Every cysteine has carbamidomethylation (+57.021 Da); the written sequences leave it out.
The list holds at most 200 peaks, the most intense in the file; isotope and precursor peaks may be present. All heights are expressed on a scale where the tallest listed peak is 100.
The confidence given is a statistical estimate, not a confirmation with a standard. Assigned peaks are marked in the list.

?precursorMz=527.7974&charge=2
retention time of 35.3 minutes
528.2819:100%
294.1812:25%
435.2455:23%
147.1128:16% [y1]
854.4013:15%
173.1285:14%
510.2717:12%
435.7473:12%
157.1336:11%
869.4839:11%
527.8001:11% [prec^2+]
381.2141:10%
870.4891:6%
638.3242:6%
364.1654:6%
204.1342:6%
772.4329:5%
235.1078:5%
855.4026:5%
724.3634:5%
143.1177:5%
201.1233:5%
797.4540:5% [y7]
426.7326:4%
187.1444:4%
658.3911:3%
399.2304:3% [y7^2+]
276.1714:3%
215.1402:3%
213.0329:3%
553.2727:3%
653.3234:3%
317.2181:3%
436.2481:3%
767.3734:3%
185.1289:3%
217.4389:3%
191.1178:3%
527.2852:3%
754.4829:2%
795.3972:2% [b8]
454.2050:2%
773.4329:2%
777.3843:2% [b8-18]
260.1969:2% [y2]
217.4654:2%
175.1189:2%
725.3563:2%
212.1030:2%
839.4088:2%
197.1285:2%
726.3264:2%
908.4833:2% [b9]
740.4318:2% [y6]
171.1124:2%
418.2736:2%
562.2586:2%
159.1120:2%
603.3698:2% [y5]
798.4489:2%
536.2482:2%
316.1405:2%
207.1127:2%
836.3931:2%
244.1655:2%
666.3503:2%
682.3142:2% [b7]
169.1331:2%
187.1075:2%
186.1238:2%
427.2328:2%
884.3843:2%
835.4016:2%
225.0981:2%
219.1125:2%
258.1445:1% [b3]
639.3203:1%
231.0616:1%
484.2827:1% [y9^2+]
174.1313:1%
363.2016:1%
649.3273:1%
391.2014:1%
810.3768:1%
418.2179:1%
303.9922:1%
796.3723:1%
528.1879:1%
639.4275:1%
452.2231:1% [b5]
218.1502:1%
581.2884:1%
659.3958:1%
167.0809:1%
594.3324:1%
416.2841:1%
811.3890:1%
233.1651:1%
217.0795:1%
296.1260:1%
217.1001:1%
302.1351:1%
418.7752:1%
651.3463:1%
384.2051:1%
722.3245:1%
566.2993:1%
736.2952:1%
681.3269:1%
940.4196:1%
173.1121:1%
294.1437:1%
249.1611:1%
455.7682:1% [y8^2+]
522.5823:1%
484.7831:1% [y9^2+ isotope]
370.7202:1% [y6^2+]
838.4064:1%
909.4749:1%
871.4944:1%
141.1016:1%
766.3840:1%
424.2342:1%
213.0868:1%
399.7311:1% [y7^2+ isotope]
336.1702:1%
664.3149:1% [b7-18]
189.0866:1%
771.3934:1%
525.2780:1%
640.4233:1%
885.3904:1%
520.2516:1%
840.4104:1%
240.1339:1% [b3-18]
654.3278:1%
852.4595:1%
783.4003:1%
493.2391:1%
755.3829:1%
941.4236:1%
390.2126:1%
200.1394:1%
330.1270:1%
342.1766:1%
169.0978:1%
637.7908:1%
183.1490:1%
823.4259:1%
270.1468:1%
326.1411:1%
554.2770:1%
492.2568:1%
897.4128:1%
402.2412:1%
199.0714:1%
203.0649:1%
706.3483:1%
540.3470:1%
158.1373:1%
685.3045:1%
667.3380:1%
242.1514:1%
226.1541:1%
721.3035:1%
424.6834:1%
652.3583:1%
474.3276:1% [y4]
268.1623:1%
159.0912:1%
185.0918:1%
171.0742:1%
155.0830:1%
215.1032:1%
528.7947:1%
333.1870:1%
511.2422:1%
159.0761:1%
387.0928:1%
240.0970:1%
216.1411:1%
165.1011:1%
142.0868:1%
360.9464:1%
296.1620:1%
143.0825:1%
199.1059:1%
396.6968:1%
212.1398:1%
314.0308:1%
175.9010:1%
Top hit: SGIGHETLLK 90%
Mods: none; Error: -1.5 ppm; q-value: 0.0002; From protein: G patch domain-containing protein 11 (GPATCH11, Q2KI19); Organism: Bos taurus
Probable second peptide in the scan: DDVASEVYR, 2+, precursor 527.24. Ions: y1 175.1189, b2 231.0616, b3 330.1270, y5 653.3234, y6 724.3634, y7 823.4259

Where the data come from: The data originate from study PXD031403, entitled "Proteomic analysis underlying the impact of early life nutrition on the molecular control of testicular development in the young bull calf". Taxonomy: Bos taurus. Experimental condition: material: testes parenchyma. The protease here was trypsin. Acquisition: HCD on Q Exactive.